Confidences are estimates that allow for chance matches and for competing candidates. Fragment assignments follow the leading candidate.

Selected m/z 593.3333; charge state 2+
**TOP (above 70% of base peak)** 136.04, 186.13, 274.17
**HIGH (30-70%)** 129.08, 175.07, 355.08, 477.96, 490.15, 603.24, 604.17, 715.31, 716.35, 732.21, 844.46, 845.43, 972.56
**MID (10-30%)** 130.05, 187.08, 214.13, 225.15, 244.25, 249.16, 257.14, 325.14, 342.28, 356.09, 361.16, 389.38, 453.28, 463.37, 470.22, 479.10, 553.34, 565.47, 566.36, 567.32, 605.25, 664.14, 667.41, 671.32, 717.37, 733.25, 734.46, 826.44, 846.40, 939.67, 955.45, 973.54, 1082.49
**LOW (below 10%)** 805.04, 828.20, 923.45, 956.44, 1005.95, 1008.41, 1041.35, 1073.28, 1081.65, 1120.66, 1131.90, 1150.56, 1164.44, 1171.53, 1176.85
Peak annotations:
m/z 175.07: y1 +R
m/z 274.17: y2 +V
m/z 490.15: y4 +TD
m/z 603.24: y5 +I
m/z 716.35: y6 +L
m/z 844.46: y7 +Q
m/z 972.56: y8 +Q
m/z 214.13: b2 +NV
m/z 342.28: b3 +Q
m/z 470.22: b4 +Q
m/z 257.14: y2-NH3
m/z 826.44: y7-H2O
m/z 955.45: y8-NH3
m/z 325.14: b3-NH3
m/z 453.28: b4-NH3
m/z 566.36: b5-NH3
m/z 186.13: a2
m/z 717.37: y6 isotope
m/z 845.43: y7 isotope
m/z 956.44: y8-NH3 isotope
m/z 973.54: y8 isotope
Potential peptides:
1. NVQQLITDVR | 99%
PTMs: none
Calculated mass: 1184.6513 Da
Mass error: +0.6 ppm
Matched intensity: 48%
Bonds covered: 7 of 9
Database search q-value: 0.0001
Observed mass: 1184.652 Da
Residues whose order the peaks leave open: N1-V2, T7-D8

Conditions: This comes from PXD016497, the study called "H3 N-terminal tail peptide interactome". The sample comes from Xenopus laevis. The study asks why the histone variant H3.3, and in particular its serine 31, is required for Xenopus gastrulation. Biotinylated H3.3 N-terminal tail peptides (wild type, S31A, phospho-mimic S31D) were used as baits in pull-downs from interphase or mitotic Xenopus egg extracts to identify proteins attracted or repelled by the S31 change. The sample: material: egg extract; extract: biotinylated H3.3 N-terminal tail peptide pull-down, streptavidin beads. Proteins were subjected to digestion with trypsin. Acquisition: HCD on Orbitrap Fusion. Expect fragment mass errors of up to 0.5 m/z.